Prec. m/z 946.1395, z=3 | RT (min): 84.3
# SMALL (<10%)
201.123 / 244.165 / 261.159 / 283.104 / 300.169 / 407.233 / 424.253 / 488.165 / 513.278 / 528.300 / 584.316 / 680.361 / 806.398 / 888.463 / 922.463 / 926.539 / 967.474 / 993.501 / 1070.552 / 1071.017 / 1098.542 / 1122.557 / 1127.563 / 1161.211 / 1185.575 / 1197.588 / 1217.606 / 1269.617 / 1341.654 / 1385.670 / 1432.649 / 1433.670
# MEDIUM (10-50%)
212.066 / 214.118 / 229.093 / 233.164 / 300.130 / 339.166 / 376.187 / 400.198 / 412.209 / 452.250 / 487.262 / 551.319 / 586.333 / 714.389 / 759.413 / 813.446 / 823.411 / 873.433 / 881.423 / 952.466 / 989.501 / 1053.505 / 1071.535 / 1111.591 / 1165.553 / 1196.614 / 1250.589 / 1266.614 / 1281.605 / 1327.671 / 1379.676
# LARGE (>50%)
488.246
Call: FIDPLAKEEENVGIDITEPLYM(ox)QR (probable, 90%)
Formula: C126H198N30O42S
Explained intensity: 28%
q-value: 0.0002
Source protein: DNA replication licensing factor MCM4 (MCM4, P33991)
Location: 173-196
Species: Homo sapiens
Measured neutral mass: 2835.397 Da
Ions assigned: 233.164 is a2; 261.159 is b2; 376.187 is b3; 412.209 is y6(2+); 513.278 is b9-18(2+); 586.333 is b5; 759.413 is y6-64; 806.398 is y6-17; 823.411 is y6; 952.466 is y7; 989.501 is y8-64; 1053.505 is y8; 1185.575 is b21-17(2+); 1217.606 is y10-64; 1269.617 is b11-17; 1281.605 is y10; 1385.670 is b12

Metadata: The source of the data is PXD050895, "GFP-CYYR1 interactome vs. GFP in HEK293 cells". The sample was sourced from Homo sapiens. Conditions of this sample: strain: HEK293; material: cell lysate; extract: GFP-Trap affinity pull-down. Proteins were digested with trypsin. Spectra were acquired by HCD fragmentation; the instrument was Q Exactive HF-X.